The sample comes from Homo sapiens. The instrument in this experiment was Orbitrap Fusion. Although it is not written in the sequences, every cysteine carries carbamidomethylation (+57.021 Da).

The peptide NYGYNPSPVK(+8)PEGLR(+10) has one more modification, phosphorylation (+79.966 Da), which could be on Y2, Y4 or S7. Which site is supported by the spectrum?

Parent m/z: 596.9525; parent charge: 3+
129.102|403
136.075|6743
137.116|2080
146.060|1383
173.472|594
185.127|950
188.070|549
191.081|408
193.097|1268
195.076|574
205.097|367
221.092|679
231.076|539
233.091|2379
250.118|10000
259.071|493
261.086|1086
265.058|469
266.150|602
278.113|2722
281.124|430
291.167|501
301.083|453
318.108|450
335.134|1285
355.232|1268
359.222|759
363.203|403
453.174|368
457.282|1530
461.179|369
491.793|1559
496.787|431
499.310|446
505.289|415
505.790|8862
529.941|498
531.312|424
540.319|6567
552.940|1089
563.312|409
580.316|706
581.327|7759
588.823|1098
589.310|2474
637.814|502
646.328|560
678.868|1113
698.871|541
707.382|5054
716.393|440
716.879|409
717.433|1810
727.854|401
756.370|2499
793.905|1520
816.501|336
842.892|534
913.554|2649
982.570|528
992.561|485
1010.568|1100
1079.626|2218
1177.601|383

With the modification at S7, the peptide reads NYGYNPS(ph)PVK(+8)PEGLR(+10). S7 fits y10++ at 589.310, y11++ at 646.328 and y10 at 1177.601; the alternative, Y4, fails to. It is S7, and not Y2, that fits b2 at 278.113, y10++ at 589.310 and y13++ at 756.370.

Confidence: 99%
Identified fragments: y1 (185.127) | y3 (355.232) | y5 (581.327) | y5++ (291.167) | y6 (717.433) | y6++ (359.222) | y7 (816.501) | y8 (913.554) | y8++ (457.282) | y10 (1177.601) | y10++ (589.310) | y11++ (646.328) | y12++ (727.854) | y13++ (756.370) | b2 (278.113) | b3 (335.134) | y5-H2O (563.312) | y9-H3PO4 (982.570) | y9-H3PO4++ (491.793) | y10-H3PO4 (1079.626) | y10-H3PO4++ (540.319) | y11-NH3++ (637.814) | y12-H3PO4++ (678.868) | y13-H3PO4++ (707.382) | b2-NH3 (261.086) | b3-NH3 (318.108) | a2 (250.118) | internal-YG-CO (193.097) | internal-YG (221.092) | internal-PS(ph) (265.058) | internal-PS(ph)PV (461.179) | imm Y (136.075)